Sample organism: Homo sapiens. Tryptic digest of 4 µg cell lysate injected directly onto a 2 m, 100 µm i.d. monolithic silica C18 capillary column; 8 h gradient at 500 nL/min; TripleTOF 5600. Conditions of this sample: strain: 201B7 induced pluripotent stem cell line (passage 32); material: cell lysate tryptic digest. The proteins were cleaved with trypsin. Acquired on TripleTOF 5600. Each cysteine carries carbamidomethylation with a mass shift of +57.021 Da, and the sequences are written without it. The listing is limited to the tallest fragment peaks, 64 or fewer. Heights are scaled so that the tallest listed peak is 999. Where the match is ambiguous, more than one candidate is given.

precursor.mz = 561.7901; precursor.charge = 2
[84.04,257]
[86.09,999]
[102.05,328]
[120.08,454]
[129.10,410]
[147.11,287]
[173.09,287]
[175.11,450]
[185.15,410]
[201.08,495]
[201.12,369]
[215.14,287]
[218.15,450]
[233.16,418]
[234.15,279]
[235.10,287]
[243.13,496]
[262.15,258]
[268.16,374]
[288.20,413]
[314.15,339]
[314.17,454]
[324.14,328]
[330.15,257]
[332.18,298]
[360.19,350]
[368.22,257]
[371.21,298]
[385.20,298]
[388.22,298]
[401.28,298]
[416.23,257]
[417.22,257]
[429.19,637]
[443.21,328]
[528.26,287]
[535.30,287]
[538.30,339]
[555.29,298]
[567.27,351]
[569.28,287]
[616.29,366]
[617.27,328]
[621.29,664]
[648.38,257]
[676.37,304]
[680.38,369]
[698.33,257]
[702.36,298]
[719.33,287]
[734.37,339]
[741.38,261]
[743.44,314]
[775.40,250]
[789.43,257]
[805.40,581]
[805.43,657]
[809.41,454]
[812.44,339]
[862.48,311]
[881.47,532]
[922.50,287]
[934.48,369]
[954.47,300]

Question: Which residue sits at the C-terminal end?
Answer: Lysine [K].

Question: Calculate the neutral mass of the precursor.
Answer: First m/z − 1.00728, then × 2: 1121.566 Da.

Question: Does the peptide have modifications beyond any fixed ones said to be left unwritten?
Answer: No, none to report.

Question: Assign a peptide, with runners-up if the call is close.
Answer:
- IEAEEFTRK | 0.95

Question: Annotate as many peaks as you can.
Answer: Imm-L/I = 86.09, a2 = 215.14, b2 = 243.13, b3 = 314.17, y5-NH3++ = 332.18, b4 = 443.21, y5 = 680.38, b6 = 719.33, y6 = 809.41

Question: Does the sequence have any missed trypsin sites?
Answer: Count: 1. Location: after R8.

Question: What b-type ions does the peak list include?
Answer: b2, b3, b4 and b6.

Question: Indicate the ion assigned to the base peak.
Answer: The peak at m/z 86.09 is assigned to Imm-L/I, which represents the immonium ion of leucine or isoleucine.